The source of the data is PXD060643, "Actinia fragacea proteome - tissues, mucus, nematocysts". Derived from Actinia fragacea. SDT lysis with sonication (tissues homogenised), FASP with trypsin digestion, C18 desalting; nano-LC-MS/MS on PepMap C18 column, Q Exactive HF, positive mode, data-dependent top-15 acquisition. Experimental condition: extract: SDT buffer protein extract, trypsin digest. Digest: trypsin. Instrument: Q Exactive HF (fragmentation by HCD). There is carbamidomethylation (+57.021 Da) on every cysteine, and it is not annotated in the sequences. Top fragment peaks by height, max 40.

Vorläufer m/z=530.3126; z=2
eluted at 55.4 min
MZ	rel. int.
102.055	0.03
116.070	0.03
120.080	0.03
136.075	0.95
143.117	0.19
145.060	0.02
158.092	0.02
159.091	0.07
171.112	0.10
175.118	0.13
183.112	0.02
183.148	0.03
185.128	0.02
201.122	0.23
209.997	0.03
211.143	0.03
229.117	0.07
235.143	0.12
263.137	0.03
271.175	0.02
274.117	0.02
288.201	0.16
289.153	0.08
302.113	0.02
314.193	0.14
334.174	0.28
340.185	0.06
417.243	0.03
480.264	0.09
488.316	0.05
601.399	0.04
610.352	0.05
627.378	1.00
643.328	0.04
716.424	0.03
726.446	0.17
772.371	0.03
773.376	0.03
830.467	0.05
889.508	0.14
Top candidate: GLYVPLEIR - 99%
Molecular formula: C50H82N12O13
Mass error: -1.7 ppm
Matched intensity: 79%
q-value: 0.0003
Cleavage: one end was not made by the enzyme
Order not fixed by the main ion series: G1-L2, P5-L6
Peak assignments:
immonium E	102.055
immonium Y	136.075
a2+	143.117
y1-NH3+	158.092
b2+	171.112
y1+	175.118
internal-PL-CO	183.148
internal-PL	211.143
internal-YV-CO	235.143
internal-YV	263.137
y2-NH3+	271.175
y2+	288.201
y5++	314.193
b3+	334.174
internal-PLE	340.185
y3+	417.243
y5-NH3+	610.352
y5+	627.378
y6+	726.446
y7+	889.508